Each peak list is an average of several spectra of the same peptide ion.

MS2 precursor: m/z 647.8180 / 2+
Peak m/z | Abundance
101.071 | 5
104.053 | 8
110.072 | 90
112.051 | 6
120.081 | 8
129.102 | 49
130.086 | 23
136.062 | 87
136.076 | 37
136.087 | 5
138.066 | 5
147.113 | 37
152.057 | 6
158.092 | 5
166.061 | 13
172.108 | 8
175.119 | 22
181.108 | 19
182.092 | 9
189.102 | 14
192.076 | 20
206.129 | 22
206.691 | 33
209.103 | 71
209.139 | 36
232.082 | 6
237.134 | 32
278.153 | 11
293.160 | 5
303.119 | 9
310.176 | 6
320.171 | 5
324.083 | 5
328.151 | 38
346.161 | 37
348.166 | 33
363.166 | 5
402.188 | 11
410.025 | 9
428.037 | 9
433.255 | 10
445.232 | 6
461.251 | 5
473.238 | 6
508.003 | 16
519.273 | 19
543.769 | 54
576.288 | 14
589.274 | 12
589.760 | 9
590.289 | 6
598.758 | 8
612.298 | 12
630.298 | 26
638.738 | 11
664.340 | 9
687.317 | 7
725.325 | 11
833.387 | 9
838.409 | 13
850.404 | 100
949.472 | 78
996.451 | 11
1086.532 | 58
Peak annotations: 175.119 y1 +R, 664.340 y5, 850.404 y7 +GE, 949.472 y8 +V, 1086.532 y9 +H, 543.769 y9²⁺, 612.298 y10²⁺ +H, 209.103 b2 +AH, 346.161 b3 +H, 445.232 b4 +V, 158.092 y1-NH3, 328.151 b3-H2O, 181.108 a2, 209.139 internal HV-CO, 237.134 internal HV, 110.072 immonium H
Peptide call: AHHVGEWASL(+31.99)R - 99%
PTMs: dioxidation on L10
Formula: C56H83N19O17
Monoisotopic mass: 1293.6214 Da
Protein: Uncharacterized protein YccJ (yccJ, P0AB14)
Residues: 8-18
Protein's organism: Escherichia coli
Stretches of unproven order: G5-E6, W7-L10

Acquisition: Source species: Escherichia coli. Fragmentation was carried out by HCD.